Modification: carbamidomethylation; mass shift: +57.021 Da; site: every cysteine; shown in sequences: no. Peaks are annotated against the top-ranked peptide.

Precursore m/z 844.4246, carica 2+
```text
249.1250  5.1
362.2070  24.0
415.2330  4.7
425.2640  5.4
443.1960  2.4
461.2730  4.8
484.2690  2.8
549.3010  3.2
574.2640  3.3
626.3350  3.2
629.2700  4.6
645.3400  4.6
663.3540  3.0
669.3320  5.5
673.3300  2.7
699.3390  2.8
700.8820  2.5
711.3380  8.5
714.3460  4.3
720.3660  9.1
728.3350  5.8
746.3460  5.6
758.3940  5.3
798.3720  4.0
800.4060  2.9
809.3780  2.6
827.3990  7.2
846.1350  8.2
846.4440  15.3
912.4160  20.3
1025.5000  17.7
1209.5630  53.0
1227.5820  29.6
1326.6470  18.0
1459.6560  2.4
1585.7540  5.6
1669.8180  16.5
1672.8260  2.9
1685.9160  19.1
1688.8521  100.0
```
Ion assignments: {"y3": 425.2640, "y5": 669.3320, "y6": 798.3720, "y7": 912.4160, "y8": 1025.5000, "y9": 1227.5820, "y10": 1326.6470, "y11^2+": 720.3660, "b2": 249.1250, "b3": 362.2070, "b4": 461.2730, "b5": 663.3540, "y9-18": 1209.5630, "b5-18": 645.3400, "int. LVW[Oxidation]": 415.2330}
Possible identities:
* TFLVW[Oxidation]INEEDHLR: 0.90
PTMs: oxidation on W5
Molecular formula: C77H114N20O23
Theoretical neutral mass: 1686.8366 Da
Error: -1.1 ppm
Backbone bonds with an ion: 8 of 12
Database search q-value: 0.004
Protein's organism: Mus musculus
Residues the ladder does not order: T1-F2, E9-D10, H11-R13

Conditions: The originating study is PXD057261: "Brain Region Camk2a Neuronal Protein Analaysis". The biological material was derived from Mus musculus. The digesting enzyme was trypsin. The data come from timsTOF Pro.